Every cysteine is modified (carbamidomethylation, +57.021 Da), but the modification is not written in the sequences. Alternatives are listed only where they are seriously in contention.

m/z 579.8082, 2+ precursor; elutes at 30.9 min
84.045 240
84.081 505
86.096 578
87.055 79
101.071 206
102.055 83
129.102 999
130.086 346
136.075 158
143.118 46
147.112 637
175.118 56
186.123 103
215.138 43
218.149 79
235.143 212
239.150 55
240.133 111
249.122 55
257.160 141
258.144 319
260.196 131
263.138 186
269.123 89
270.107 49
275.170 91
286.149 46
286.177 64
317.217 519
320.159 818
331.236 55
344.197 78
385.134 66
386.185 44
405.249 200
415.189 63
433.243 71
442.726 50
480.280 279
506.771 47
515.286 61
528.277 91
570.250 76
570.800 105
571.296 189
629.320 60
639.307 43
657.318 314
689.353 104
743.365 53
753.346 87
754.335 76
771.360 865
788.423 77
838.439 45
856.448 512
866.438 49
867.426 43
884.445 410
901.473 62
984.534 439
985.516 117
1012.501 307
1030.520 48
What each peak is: 147.11 (y(1)); 275.17 (y(2)); 515.29 (y(8)(2+)); 286.15 (b(2)); 415.19 (b(3)); 528.28 (b(4)); 657.32 (b(5)); 771.36 (b(6)); 386.19 (b(6)(2+)); 884.45 (b(7)); 442.73 (b(7)(2+)); 1012.50 (b(8)); 129.10 (y(1)-H2O); 130.09 (y(1)-NH3); 257.16 (y(2)-H2O); 258.14 (y(2)-NH3); 506.77 (y(8)-NH3(2+)); 269.12 (b(2)-NH3); 639.31 (b(5)-H2O); 320.16 (b(5)-H2O(2+)); 753.35 (b(6)-H2O); 754.34 (b(6)-NH3); 866.44 (b(7)-H2O); 102.06 (a(1)); 629.32 (a(5)); 743.37 (a(6)); 856.45 (a(7)); 570.80 (p-H2O(2+)); 571.30 (p-NH3(2+)); 84.05 (E-H2O immonium); 84.08 (K-NH3 immonium); 86.10 (L/I immonium); 87.06 (N immonium); 101.07 (Q immonium)
Proposed sequence: ERELENLQK (99%)
Modifications: none; Precursor error: -1.9 ppm; Cleavages seen: 8 of 8; From protein: Leucine-rich repeat-containing protein 59 (MEDL_29533, A0A8S3SCM0); Species: Mytilus edulis; Neutral mass: 1157.602 Da; Order taken from the database: none

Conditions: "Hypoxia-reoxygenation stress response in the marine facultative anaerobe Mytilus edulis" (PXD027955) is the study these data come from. The biological material was derived from Mytilus edulis. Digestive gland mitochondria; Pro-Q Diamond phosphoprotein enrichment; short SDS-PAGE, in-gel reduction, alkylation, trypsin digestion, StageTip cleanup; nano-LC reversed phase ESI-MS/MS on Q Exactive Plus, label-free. Recorded for this sample: material: digestive gland mitochondria; extract: phosphoprotein enrichment; treatment: normoxic control. Proteins were digested with trypsin.